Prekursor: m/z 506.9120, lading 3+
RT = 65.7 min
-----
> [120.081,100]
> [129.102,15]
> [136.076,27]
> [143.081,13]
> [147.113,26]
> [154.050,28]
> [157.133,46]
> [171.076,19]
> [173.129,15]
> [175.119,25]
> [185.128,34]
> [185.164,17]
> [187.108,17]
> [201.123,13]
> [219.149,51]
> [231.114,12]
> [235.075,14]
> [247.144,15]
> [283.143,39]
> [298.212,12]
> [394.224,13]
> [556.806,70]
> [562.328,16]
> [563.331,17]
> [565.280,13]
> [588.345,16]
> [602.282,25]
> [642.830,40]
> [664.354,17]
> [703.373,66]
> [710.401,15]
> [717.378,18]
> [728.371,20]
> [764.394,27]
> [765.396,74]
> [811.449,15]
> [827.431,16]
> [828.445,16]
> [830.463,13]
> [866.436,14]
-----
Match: SM(ox)GDPIDLDEVRR
Assignment confidence: fairly high
Molecular formula: C61H103N19O24S; Monoisotopic mass: 1517.7144 Da; Mass error: -0.2 ppm; Bonds covered: 4 of 12; Neutral mass: 1517.714 Da
Explained peaks: b2-CH4SO 171.076, y1 175.119, b2 235.075, y6²⁺ 394.224, y9²⁺ 556.806, y11²⁺ 642.830

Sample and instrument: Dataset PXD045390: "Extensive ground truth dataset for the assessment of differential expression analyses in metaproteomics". Cleavage enzyme: trypsin. Spectra were acquired by HCD fragmentation; the instrument was Orbitrap Exploris 480.